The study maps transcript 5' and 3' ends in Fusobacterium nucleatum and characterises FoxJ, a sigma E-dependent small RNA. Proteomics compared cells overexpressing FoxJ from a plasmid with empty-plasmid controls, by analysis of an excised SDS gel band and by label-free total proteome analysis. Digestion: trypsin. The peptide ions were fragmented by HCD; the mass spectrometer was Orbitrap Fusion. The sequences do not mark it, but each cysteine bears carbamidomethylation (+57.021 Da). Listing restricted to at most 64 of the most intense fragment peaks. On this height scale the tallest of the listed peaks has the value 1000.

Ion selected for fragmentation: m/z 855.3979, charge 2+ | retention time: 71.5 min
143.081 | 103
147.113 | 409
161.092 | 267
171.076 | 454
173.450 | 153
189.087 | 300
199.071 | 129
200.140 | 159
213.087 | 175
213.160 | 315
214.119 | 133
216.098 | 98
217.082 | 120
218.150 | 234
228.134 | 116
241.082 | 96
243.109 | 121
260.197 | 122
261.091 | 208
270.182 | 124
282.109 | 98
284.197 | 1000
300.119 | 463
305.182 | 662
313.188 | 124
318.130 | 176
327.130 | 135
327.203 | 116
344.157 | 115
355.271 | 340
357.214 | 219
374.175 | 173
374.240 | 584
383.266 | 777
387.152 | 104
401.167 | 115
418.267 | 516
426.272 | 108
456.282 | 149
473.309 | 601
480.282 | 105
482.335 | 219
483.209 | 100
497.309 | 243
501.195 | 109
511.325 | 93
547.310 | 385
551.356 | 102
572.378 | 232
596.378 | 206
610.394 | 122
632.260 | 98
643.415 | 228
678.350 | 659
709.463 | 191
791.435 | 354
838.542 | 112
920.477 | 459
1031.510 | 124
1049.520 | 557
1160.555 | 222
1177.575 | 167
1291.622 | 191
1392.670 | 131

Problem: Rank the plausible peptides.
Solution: TSETNQEEIMELSAK
Probability correct: 99%

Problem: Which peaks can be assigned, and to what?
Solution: 147.113 = y1, 218.150 = y2, 305.182 = y3, 418.267 = y4, 547.310 = y5, 678.350 = y6, 791.435 = y7, 920.477 = y8, 1049.520 = y9, 1177.575 = y10, 1291.622 = y11, 1392.670 = y12, 189.087 = b2, 318.130 = b3, 200.140 = y2-H2O, 1031.510 = y9-H2O, 1160.555 = y10-NH3, 171.076 = b2-H2O, 300.119 = b3-H2O, 401.167 = b4-H2O, 161.092 = a2, 199.071 = SE-H2O internal, 216.098 = TN internal, 217.082 = SE internal, 243.109 = NQ internal, 261.091 = ME internal, 344.157 = TNQ internal, 374.175 = EIM internal, 387.152 = QEE internal, 501.195 = NQEE internal

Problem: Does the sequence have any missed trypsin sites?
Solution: No missed sites.

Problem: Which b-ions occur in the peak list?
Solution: b2 and b3.

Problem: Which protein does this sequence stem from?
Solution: Galactose/methyl galactoside import ATP-binding protein MglA (mglA, Q8REE1), residues 484 to 498.